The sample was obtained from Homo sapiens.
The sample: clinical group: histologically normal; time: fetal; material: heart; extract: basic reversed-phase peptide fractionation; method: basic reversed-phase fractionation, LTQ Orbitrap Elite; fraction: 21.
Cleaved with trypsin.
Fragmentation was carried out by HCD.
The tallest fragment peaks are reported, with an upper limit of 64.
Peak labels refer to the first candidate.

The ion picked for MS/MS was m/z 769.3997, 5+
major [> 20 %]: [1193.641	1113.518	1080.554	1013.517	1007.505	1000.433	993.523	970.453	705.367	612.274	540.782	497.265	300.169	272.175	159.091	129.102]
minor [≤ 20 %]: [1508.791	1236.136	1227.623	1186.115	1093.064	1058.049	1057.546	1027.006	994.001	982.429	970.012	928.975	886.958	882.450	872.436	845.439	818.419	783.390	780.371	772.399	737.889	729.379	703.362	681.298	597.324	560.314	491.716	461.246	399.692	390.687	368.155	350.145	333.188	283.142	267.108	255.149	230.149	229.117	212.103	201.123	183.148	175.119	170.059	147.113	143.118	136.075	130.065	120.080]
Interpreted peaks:
ion	m/z
y_29+++	1013.517
a_2	272.175
W immonium	159.091
b_2	300.169
y_20+++	705.367
y_24++	1236.136
y_20++ 13C	1058.049
y_18++	928.975
y_4	461.246
y_17++	872.436
y_5	560.314
y_1	175.119
F immonium	120.080
y_3	333.188
y_21++	1093.064
y_15++	772.399
y_24-NH3++	1227.623
y_20++	1057.546
Best match: WLFETKPLDELTGQAKELEATVREPAASGDVQGTR, 90%
PTMs: none
Molecular formula: C168H268N46O57
Matched intensity: 26%
Protein match: Xin actin-binding repeat-containing protein 1 (XIRP1, Q702N8)
Residues: 158-192
Species: Homo sapiens
Precursor neutral mass: 3841.962 Da
Residues the ladder does not order: W1-L2, F3-K6, P7-L11, T12-Q14, K16-E17, E19-A20, T21-D30, G33-T34